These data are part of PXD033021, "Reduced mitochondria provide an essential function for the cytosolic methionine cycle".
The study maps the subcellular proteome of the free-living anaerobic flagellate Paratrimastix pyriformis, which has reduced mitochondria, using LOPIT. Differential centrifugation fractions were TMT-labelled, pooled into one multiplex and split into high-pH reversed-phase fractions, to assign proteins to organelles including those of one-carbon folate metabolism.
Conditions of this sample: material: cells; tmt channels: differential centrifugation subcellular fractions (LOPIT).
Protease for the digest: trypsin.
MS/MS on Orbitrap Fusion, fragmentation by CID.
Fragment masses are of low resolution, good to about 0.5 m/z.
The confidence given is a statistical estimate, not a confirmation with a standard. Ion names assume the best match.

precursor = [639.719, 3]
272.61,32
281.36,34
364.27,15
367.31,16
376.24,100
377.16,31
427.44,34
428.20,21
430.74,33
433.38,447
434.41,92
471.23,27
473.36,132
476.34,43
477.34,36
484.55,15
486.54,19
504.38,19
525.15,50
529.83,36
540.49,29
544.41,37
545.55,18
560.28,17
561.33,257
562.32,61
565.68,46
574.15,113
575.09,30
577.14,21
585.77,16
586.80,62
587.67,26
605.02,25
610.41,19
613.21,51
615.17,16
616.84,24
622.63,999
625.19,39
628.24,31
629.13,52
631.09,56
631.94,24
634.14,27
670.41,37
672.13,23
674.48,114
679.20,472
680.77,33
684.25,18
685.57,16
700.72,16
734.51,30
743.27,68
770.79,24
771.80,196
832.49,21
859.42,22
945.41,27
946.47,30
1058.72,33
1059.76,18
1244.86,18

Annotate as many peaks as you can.
281.36: y3++; 376.24: y1+; 433.38: y2+; 434.41: y2+ isotope; 473.36: b6++; 476.34: b2+; 529.83: b7++; 544.41: y3-NH3+; 545.55: y3-NH3+ isotope; 561.33: y3+; 562.32: y3+ isotope; 622.63: b9++; 674.48: y4+; 679.20: b10++; 771.80: b12++; 832.49: b5+; 859.42: y6+; 1058.72: b7+; 1059.76: b7+ isotope

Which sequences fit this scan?
[TMT6plex]-FVPVC[Carbamidomethyl]ILNALQGK[TMT6plex] (0.99)

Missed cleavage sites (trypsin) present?
No missed cleavages.

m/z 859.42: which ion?
m/z 859.42 is identified as y6+, representing the last 6 residues (NALQGK), charge 1+.

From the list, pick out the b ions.
b2, b5, b6, b7, b9, b10 and b12.

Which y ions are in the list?
y1, y2, y3, y4 and y6.